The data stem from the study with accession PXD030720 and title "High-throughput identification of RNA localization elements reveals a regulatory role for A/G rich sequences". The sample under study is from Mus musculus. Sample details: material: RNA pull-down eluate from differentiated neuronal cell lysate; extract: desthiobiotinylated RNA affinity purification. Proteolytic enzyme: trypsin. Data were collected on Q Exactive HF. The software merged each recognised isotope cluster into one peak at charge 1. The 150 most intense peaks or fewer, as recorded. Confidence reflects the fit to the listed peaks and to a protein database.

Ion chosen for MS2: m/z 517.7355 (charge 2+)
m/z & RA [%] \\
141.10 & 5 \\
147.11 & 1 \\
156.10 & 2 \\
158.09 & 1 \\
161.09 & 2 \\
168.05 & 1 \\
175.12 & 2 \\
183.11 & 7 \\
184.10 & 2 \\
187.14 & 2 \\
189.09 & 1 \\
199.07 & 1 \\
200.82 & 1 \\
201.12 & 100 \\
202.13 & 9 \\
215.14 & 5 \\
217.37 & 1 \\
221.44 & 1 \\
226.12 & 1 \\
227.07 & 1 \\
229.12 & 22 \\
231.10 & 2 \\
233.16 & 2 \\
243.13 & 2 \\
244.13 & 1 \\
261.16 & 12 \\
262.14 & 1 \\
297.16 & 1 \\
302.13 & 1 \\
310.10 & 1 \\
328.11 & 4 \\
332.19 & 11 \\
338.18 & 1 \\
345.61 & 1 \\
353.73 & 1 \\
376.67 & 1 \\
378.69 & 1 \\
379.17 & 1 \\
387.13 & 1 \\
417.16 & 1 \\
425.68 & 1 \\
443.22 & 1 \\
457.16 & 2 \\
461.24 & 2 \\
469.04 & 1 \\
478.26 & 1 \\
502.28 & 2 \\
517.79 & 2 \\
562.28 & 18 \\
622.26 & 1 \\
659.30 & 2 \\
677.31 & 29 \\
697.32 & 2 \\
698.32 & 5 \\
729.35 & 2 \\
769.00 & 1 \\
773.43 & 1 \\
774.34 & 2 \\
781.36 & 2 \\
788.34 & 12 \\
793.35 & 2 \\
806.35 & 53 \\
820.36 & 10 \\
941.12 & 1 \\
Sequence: DLEDTEANK (0.99)
Modifications: none
Elemental formula: C41H67N11O20
Explained intensity: 78%
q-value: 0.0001
From protein: Structural maintenance of chromosomes protein 3 (Smc3, Q9CW03)
Location: 419-427
Species: Mus musculus
Precursor neutral mass: 1033.456 Da
Residues whose order the peaks leave open: D1-L2
Fragment ions: y1 (147.11), a2 (201.12), a2+i (202.13), internal-LE-CO (215.14), b2 (229.12), internal-TE (231.10), internal-LE (243.13), y2-NH3 (244.13), y2 (261.16), internal-TEA (302.13), y3 (332.19), internal-DTEA (417.16), y4-H2O (443.22), y4 (461.24), y5 (562.28), y6-H2O (659.30), y6 (677.31), y7-H2O (788.34), y7 (806.35)